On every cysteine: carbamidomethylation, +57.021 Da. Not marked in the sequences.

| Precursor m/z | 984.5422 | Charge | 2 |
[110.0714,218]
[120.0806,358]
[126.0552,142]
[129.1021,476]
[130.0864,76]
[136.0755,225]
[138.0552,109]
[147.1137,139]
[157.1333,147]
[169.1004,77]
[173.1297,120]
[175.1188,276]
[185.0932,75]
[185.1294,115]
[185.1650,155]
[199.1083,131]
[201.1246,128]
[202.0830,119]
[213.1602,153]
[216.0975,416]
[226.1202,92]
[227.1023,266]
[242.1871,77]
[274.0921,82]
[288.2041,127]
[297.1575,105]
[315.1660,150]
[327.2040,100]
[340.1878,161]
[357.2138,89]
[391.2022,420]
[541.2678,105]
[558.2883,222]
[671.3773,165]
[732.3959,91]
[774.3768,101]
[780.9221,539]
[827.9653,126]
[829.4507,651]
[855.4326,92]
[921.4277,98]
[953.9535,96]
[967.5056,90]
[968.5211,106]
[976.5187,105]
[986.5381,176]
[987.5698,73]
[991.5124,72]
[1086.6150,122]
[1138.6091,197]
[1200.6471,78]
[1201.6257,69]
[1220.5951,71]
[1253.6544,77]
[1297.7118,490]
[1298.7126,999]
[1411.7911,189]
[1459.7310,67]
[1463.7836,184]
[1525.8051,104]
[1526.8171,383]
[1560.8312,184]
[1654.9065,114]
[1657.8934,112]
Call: NSLKDLPDVQELITQVR
Reliability: highly likely, 90%
Chemical formula: C85H146N24O29; Precursor mass error: +0.6 ppm; Explained intensity: 16%; Backbone bonds with an ion: 7 of 16; Protein match: Signal recognition particle subunit SRP68 (SRP68, Q9UHB9); Protein positions: 505-521; Species: Homo sapiens; Measured neutral mass: 1967.070 Da
Annotation:
y1: 175.12
b2: 202.08
b3-H2O: 297.16
b3: 315.17
b5-NH3: 541.27
b5: 558.29
b6: 671.38
y10: 1200.65
y11: 1297.71
y13: 1525.81

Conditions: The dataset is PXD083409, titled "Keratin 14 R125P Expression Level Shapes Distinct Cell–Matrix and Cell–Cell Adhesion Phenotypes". Species: Homo sapiens. The enzyme used for digestion was trypsin. Recorded on Q Exactive HF.